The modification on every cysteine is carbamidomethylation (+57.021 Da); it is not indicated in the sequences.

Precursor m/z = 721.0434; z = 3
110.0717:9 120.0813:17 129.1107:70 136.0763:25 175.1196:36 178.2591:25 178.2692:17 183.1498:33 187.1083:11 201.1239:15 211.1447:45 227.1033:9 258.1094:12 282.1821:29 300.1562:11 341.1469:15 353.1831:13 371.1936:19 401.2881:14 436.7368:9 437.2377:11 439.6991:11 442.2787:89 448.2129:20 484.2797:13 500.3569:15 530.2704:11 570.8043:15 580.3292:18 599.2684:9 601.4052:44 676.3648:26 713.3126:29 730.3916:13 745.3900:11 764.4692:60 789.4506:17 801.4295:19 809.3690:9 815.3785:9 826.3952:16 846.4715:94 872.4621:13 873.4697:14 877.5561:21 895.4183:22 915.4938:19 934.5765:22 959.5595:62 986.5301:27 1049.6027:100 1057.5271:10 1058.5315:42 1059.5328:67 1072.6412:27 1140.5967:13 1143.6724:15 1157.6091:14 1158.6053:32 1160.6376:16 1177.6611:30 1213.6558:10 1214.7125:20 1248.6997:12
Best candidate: TPDVADNLSAQN[+0.9840]GLYTVLIR, 0.99
Mods: deamidation on N12
Chemical formula: C94H153N25O33
Matched intensity: 32%
Taxon: Rhizobium etli
Precursor neutral mass: 2160.108 Da
Peak assignments: 136.0763 Y immonium | 175.1196 y_1 | 401.2881 y_3 | 500.3569 y_4 | 580.3292 y_10-H2O++ | 599.2684 b_6 | 601.4052 y_5 | 713.3126 b_7 | 764.4692 y_6 | 809.3690 b_8-NH3 | 826.3952 b_8 | 877.5561 y_7 | 895.4183 b_9-H2O | 915.4938 y_17-H2O++ | 934.5765 y_8 | 1049.6027 y_9 | 1160.6376 y_10-NH3 | 1177.6611 y_10 | 1248.6997 y_11

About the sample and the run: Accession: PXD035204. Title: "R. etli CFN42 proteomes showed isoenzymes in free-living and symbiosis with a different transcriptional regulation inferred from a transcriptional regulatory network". Sample species: Rhizobium etli CFN 42. Experimental condition: strain: CFN42; material: free-living cells; setting: free-living culture; time: 6 h growth; medium: minimal medium with ammonium chloride and succinate. Enzyme: trypsin. Run on LTQ, fragmented with HCD.